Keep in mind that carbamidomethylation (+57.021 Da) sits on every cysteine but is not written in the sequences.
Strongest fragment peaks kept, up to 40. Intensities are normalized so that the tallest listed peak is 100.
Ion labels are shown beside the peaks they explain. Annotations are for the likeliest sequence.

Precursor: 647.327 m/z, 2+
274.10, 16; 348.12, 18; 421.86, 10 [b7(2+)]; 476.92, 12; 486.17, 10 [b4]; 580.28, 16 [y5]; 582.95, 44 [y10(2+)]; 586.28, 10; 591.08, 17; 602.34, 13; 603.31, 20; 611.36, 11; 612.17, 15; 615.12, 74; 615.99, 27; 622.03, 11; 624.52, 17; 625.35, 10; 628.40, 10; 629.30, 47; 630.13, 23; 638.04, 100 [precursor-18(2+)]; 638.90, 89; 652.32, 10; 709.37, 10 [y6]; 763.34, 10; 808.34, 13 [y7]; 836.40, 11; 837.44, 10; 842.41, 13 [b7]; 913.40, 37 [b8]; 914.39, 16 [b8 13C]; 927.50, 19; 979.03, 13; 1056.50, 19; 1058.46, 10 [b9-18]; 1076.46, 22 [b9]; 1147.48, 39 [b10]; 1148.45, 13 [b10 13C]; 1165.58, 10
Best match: ERAEVEQAYAK
Confidence: 99%
Other possibilities: none close
Modified residues: none
Calculated mass: 1292.6361 Da
Matched intensity: 39%
Backbone bonds with an ion: 8 of 10
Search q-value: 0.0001
Protein match: Cdc42-interacting protein 4 (Trip10, Q8CJ53)
Residues: 34-44
Protein's organism: Mus musculus

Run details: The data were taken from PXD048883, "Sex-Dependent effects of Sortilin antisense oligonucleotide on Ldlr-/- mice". The analysed material came from Mus musculus. Sample details: material: aortic arch; genotype: Ldlr knockout; medium: high-fat diet; time: 15 weeks of treatment; treatment: control antisense oligonucleotide (ASO-CT). Protein cleavage by trypsin. Fragment spectra were generated by CID and measured on Orbitrap Fusion Lumos. Fragment masses are of low resolution, good to about 0.5 m/z.